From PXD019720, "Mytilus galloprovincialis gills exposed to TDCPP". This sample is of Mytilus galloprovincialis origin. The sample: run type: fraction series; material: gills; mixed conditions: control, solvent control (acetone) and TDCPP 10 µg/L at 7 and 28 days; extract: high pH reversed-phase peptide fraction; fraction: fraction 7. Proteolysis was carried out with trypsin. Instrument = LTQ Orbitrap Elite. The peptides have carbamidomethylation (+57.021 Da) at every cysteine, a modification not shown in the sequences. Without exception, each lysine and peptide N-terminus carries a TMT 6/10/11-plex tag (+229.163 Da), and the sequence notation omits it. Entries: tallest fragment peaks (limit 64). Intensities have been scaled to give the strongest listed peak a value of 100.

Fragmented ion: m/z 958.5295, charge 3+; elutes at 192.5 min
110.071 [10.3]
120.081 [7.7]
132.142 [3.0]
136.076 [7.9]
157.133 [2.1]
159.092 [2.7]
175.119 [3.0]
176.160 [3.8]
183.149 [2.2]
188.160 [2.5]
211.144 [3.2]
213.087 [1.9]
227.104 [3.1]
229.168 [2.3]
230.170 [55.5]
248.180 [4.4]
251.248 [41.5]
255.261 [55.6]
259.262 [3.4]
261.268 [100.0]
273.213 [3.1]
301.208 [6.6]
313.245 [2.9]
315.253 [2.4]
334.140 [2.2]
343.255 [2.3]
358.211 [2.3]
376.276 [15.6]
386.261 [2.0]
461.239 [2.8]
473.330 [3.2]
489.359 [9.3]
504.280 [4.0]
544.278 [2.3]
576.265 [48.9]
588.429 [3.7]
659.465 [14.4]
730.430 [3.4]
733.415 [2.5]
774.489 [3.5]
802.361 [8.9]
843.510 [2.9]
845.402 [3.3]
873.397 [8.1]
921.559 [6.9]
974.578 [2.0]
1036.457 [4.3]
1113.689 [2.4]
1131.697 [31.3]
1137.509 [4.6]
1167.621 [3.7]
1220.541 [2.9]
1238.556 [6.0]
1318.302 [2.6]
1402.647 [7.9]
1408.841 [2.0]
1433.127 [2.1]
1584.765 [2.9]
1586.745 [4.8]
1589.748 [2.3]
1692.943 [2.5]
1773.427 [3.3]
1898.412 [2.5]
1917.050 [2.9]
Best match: ACDPEAYTTFKPLFDAVIK
P(correct): 99%
Alternatives: none in contention
Mods: only the fixed ones; Formula: C125[13C]12H212N25[15N]3O36S; Calculated mass: 2872.5653 Da; Error: +0.5 ppm; Bond coverage: 15 of 18; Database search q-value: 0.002; From protein: Arginine kinase (MGAL_10B039074, A0A8B6G3L2); Measured neutral mass: 2872.567 Da; Termini: one end was not made by the enzyme
Interpreted peaks: imm F at 120.081; imm Y at 136.076; tag ion at 230.170; a1 at 273.213; b1 at 301.208; int FDA at 334.140; int PLF at 358.211; y1 at 376.276; b2 at 461.239; y2 at 489.359; int PLFDA at 544.278; b3 at 576.265; y3 at 588.429; y4 at 659.465; y5 at 774.489; b5 at 802.361; a6 at 845.402; b6 at 873.397; y6 at 921.559; b7 at 1036.457; y8-H2O at 1113.689; y8 at 1131.697; b8 at 1137.509; b9-H2O at 1220.541; b9 at 1238.556